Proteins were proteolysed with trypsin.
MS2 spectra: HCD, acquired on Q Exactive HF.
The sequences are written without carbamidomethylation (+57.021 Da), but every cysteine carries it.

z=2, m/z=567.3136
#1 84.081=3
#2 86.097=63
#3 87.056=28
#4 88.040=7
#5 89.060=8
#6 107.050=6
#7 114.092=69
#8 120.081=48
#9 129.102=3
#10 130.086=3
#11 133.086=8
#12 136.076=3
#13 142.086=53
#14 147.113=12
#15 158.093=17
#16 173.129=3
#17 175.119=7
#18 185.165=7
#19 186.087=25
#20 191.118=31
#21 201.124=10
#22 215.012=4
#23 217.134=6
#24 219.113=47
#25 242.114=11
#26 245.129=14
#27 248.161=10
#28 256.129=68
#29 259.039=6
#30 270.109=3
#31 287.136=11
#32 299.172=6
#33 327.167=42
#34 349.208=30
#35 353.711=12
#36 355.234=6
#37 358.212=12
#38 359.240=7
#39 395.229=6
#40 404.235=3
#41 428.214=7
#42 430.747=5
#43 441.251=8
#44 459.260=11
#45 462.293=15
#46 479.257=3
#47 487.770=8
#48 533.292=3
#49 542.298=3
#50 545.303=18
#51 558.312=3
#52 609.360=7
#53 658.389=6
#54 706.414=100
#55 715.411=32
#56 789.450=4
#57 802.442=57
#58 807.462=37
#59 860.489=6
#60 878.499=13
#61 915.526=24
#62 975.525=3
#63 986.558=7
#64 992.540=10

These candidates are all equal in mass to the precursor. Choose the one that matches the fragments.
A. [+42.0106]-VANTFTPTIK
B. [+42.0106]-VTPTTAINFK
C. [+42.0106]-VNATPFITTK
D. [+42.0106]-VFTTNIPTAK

C, [+42.0106]-VNATPFITTK. How many b and y ions match? 9 for A, 3 for B, 15 for C and 3 for D.

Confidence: 99%
Labelled peaks: 84.081 immonium K-NH3, 86.097 immonium L/I, 87.056 immonium N, 114.092 a1, 120.081 immonium F, 129.102 y1-H2O, 130.086 y1-NH3, 142.086 b1, 147.113 y1, 158.093 internal-NA-CO, 186.087 internal-NA, 217.134 internal-PF-CO, 245.129 internal-PF, 248.161 y2, 256.129 b2, 287.136 internal-NAT, 299.172 a3, 327.167 b3, 349.208 y3, 353.711 y6++, 358.212 internal-PFI, 395.229 y7-H2O++, 404.235 y7++, 428.214 b4, 430.747 y8-H2O++, 459.260 internal-TPFI, 462.293 y4, 487.770 y9-H2O++, 558.312 prec-H2O++, 609.360 y5, 706.414 y6, 789.450 y7-H2O, 807.462 y7, 860.489 y8-H2O, 878.499 y8, 992.540 y9